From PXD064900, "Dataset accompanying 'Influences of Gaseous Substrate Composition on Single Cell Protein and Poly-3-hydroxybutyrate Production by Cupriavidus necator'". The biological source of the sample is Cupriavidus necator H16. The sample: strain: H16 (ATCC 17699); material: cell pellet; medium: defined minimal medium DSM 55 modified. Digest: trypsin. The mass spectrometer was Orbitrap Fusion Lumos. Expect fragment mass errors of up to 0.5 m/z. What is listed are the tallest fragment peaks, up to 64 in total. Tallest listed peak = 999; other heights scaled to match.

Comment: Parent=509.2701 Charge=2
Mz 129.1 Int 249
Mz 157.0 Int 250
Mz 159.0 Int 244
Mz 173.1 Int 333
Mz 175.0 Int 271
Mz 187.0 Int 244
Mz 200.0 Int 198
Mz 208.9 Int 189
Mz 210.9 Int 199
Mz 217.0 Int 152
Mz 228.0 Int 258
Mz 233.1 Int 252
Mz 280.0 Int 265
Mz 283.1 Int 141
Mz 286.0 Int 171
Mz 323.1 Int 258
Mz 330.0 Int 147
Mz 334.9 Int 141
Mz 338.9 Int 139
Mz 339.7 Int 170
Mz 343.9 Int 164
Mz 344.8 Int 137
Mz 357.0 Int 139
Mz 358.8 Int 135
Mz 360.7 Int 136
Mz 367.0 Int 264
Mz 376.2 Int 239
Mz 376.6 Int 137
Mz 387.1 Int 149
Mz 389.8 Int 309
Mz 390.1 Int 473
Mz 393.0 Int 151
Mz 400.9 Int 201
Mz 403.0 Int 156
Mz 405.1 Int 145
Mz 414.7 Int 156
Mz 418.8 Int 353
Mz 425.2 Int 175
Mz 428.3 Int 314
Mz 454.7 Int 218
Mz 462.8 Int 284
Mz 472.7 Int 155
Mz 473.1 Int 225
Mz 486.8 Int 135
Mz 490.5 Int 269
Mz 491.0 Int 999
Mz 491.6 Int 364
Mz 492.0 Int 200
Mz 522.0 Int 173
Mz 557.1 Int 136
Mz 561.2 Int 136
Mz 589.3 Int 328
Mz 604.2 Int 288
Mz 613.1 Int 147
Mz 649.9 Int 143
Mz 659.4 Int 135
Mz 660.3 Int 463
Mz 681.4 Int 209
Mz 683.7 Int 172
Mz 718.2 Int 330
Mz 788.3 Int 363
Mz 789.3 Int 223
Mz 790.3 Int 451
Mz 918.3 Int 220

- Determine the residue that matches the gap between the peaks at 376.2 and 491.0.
  The gap equals 114.8 and corresponds to aspartate (D), which has a residue mass of 115.0.

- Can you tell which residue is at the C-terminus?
  Arginine [R].

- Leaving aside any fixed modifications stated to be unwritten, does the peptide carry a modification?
  The answer is no.

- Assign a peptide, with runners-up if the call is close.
  VSLNLDGSGR
Reliability: 99%

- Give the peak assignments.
  y1-H2O	157.0
a2	159.0
y1	175.0
b2	187.0
y4	376.2
y5-H2O	473.1
y5	491.0
y6	604.2
y7	718.2
y9	918.3

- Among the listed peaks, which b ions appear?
  b2.